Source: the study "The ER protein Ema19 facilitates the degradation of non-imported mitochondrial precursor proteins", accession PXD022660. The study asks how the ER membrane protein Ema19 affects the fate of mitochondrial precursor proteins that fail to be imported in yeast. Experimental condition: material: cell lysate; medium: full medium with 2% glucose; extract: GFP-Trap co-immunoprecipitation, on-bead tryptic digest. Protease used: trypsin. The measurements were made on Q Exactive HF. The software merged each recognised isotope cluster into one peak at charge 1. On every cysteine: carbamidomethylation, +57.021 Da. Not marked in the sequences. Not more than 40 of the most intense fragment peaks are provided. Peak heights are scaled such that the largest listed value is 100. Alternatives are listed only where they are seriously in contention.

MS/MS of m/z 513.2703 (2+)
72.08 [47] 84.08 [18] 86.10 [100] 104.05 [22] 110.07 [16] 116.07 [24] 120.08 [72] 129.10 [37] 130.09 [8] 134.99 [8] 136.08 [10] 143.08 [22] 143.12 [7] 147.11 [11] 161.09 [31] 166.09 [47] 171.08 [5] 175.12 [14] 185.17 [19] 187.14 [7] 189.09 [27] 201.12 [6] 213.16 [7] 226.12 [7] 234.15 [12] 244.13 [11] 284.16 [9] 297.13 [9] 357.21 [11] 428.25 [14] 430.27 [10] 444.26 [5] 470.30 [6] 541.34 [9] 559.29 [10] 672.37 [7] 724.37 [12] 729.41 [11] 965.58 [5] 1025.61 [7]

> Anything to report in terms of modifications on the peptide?
The answer is no.

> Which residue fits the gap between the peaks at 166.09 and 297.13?
The gap comes to 131.04. The residue that fits is methionine (M), residue mass 131.04.

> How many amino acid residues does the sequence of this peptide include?
The peptide has 9 residues.

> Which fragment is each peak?
mz,ion
166.09,y1
297.13,y2
724.37,y6
189.09,b2
729.41,b7
171.08,b2-H2O
284.16,b3-H2O
161.09,a2
244.13,int. DK
357.21,int. IDK
428.25,int. DKIA
470.30,int. IDKI
84.08,imm(K-NH3)
86.10,imm(L/I)
104.05,imm(M)
120.08,imm(F)

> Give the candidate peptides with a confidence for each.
{"STIDKIAMF": "98%"}

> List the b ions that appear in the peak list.
b2 and b7.

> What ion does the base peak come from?
m/z 86.10, ion imm(L/I), the immonium ion of leucine or isoleucine.

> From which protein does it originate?
CTP synthase 2 (URA8, P38627, Saccharomyces cerevisiae), residues 223 to 231.

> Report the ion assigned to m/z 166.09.
At m/z 166.09: y1, corresponding to the last residue (F), charge 1+.